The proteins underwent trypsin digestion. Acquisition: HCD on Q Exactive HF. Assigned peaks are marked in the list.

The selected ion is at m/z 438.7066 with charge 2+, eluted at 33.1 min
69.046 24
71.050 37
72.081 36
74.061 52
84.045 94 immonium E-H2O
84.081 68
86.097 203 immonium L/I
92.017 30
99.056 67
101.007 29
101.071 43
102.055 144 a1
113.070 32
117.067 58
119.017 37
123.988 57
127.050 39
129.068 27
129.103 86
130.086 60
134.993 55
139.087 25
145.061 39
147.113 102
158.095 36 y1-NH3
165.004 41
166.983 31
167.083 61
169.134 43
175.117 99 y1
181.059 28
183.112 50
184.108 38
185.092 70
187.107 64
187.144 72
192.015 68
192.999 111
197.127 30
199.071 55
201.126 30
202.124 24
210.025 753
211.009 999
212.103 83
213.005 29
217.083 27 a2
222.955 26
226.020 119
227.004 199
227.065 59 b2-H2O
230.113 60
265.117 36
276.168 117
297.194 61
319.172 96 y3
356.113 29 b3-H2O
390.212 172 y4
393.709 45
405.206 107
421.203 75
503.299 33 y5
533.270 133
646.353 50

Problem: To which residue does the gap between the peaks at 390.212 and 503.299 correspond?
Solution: Observed difference: 113.087. Matching residue: leucine or isoleucine (L/I). Residue mass: 113.084.

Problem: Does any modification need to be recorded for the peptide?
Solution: No, none.

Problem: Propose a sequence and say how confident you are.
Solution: EDELAGSR
Conf.: 95%

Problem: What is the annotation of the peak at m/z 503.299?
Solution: The signal at m/z 503.299 is annotated y5: the last 5 residues (LAGSR), charge 1+.

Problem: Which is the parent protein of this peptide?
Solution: ATP synthase subunit b (atpF, Q04HT5, Streptococcus pneumoniae), residues 67 to 74.

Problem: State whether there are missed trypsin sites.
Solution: Zero missed sites.